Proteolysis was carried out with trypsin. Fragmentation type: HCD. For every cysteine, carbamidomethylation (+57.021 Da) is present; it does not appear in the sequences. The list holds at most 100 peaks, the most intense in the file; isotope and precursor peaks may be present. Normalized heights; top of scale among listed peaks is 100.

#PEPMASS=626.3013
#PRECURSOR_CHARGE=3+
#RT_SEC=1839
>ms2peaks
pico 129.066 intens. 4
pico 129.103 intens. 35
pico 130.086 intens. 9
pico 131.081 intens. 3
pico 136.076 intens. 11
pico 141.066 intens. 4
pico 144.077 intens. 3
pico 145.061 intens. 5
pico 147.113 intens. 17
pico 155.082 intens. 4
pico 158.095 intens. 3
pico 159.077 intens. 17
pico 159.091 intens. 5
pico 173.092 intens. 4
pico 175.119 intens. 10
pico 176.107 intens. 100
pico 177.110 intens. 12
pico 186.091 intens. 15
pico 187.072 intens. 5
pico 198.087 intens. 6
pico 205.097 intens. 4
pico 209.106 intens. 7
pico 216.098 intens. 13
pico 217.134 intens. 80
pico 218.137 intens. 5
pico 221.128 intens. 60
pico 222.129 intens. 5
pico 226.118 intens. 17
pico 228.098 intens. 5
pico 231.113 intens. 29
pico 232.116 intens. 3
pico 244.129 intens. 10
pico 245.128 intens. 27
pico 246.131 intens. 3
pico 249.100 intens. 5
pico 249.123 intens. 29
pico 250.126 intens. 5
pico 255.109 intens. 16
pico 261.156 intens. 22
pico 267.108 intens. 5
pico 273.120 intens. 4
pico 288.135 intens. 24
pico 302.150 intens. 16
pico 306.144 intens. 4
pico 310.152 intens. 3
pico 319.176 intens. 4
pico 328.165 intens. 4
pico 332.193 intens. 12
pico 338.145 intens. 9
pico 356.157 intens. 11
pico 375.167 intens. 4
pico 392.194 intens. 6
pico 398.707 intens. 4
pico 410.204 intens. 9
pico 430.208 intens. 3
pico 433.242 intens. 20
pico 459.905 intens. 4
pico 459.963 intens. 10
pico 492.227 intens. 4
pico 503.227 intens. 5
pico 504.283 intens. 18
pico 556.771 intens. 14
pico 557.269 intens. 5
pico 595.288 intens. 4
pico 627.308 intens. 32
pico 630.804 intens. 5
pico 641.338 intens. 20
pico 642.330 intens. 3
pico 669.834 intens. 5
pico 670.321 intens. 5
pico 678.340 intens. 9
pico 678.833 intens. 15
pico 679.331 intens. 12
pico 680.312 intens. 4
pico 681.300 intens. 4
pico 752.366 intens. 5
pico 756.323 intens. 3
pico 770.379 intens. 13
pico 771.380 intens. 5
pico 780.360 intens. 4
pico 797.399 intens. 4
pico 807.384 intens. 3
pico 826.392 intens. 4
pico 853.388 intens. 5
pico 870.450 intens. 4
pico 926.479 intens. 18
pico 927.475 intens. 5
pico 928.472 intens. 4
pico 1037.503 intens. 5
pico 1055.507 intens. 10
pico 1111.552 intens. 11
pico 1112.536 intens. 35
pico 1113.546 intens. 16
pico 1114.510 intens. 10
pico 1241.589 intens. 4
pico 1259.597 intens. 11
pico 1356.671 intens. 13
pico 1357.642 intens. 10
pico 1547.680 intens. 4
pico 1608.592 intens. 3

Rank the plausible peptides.
FTGSQPFGQ(+0.98)GVEHATANK [secure, 99%]

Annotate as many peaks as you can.
129.103  y1-H2O+
130.086  y1-NH3+
131.081  y2++
141.066  int. TG-H2O
145.061  int. GS
147.113  y1+
155.082  int. AT-H2O
159.077  int. TG
173.092  int. AT
187.072  int. GQ(+0.98)
198.087  int. SQ-H2O
205.097  int. FG
216.098  int. SQ
217.134  int. PF-CO
218.137  int. PF-CO M+1
221.128  a2+
226.118  int. QP
231.113  b2-H2O+
232.116  b2-H2O+ M+1
244.129  y2-NH3+
245.128  int. PF
246.131  int. PF M+1
249.100  int. EH-H2O
249.123  b2+
250.126  b2+ M+1
255.109  int. GSQ-H2O
261.156  y2+
267.108  int. EH
273.120  int. GSQ
288.135  b3-H2O+
302.150  int. PFG
306.144  b3+
310.152  int. HAT
332.193  y3+
338.145  int. EHA
375.167  b4-H2O+
430.208  int. QPFG
433.242  y4+
503.227  b5-H2O+
504.283  y5+
556.771  y11++
557.269  y11++ M+1
641.338  y6+
669.834  y13-H2O++
670.321  y13-NH3++
678.833  y13++
679.331  y13++ M+1
752.366  y7-H2O+
770.379  y7+
771.380  y7+ M+1
926.479  y9+
927.475  y9+ M+1
928.472  y9+ M+2
1037.503  y10-H2O+
1055.507  y10+
1112.536  y11+
1113.546  y11+ M+1
1241.589  y12-H2O+
1259.597  y12+
1356.671  y13+

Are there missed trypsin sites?
Missed sites: 0.

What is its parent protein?
Thrombospondin-1 (THBS1, P07996), residues 624 to 641.

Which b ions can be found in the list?
b2 and b3.